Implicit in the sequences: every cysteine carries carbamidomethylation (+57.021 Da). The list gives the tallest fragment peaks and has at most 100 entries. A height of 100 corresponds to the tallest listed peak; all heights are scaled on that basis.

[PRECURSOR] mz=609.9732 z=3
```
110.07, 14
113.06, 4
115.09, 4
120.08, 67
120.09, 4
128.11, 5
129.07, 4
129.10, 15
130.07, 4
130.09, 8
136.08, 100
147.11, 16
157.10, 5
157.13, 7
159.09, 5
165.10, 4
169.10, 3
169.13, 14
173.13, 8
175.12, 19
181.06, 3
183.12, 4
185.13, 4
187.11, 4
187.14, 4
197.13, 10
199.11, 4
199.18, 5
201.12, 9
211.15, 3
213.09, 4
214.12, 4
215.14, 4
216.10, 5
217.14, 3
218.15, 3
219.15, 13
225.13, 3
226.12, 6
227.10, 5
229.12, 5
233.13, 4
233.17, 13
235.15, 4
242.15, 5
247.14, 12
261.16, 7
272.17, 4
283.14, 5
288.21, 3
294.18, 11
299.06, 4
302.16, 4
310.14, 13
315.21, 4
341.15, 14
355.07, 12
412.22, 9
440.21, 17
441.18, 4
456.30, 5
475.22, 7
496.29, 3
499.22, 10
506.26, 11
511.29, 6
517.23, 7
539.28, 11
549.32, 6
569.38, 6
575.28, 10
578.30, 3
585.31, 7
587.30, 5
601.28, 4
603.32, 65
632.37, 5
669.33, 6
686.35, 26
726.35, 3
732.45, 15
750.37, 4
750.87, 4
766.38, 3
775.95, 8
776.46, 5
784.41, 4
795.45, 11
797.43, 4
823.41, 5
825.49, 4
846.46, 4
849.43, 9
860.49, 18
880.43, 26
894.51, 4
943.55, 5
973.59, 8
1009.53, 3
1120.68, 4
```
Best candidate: PENVVFYVGGYPPDFK (firm)
Modified residues: none
Calculated mass: 1826.8879 Da
Mass error: +5.4 ppm
Intensity explained: 52%
Cleavages seen: 12 of 15
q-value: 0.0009
Protein: Laminin subunit alpha-3 (LAMA3, Q16787)
Protein positions: 2533-2548
Species: Homo sapiens
Precursor neutral mass: 1826.898 Da
Stretches of unproven order: P1-E2, Y7-V8, P13-D14
Ions assigned:
- 120.08: immonium F
- 129.10: y1-H2O
- 130.09: y1-NH3
- 136.08: immonium Y
- 147.11: y1
- 157.10: internal VG
- 199.11: a2
- 213.09: internal PD
- 214.12: internal NV
- 219.15: internal VF-CO
- 227.10: b2
- 247.14: internal VF
- 294.18: y2
- 302.16: y5^2
- 310.14: internal PPD
- 341.15: b3
- 440.21: b4
- 506.26: y4
- 511.29: a5
- 539.28: b5
- 585.31: y5-H2O
- 603.32: y5
- 669.33: b6-NH3
- 686.35: b6
- 766.38: y6
- 823.41: y7
- 880.43: y8

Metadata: This sample is of Homo sapiens origin. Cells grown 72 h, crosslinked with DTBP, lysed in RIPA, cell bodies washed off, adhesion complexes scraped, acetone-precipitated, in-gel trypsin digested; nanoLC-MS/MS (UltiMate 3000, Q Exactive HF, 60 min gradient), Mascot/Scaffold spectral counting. Conditions of this sample: material: integrin adhesion complexes from keratinocytes; time: 72 h culture; extract: DTBP-crosslinked integrin adhesion complex isolation, in-gel trypsin digestion. The protein sample was treated with trypsin for digestion. Instrument for these spectra: Q Exactive HF.